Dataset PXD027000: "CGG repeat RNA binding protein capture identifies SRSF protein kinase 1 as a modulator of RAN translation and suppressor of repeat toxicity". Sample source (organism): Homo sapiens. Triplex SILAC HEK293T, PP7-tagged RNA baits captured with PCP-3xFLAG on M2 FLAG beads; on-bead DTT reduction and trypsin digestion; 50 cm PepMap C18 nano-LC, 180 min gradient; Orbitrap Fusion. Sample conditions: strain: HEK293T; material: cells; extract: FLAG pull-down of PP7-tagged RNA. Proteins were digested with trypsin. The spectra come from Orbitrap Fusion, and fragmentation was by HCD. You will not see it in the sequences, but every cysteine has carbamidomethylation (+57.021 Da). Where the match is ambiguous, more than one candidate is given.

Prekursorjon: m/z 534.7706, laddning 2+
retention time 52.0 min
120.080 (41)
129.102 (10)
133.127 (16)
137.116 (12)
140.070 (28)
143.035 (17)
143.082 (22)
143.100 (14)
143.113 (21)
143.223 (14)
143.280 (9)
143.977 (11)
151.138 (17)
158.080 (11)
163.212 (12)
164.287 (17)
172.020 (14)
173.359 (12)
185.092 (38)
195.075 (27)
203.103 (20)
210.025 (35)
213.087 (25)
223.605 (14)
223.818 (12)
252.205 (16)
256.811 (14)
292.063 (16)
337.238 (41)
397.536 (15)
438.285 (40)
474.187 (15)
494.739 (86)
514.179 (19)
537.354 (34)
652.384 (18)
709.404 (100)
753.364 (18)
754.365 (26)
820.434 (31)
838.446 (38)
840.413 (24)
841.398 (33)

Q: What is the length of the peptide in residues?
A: Its length is 10 residues.

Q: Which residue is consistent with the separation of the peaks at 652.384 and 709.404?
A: For a gap of 57.020, the match is glycine (G), with residue mass 57.021.

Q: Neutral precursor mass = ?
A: That works out to 1067.527 Da: (m/z − 1.00728) × 2.

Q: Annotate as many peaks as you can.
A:
ion	m/z
y7	709.404
y3	337.238
y4	438.285
y8	838.446
y5	537.354
y8-H2O	820.434
b2-H2O	213.087
a2	203.103
b5-H2O	514.179
y6	652.384
y1	151.138
y1-H2O	133.127

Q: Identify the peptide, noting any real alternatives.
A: ETEGDVTSVK[Label:2H(4)] (99%)

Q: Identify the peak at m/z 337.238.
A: At m/z 337.238: y3, corresponding to the last 3 residues (SVK), charge 1+.

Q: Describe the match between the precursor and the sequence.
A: Calc. m/z 534.7715, error -1.7 ppm.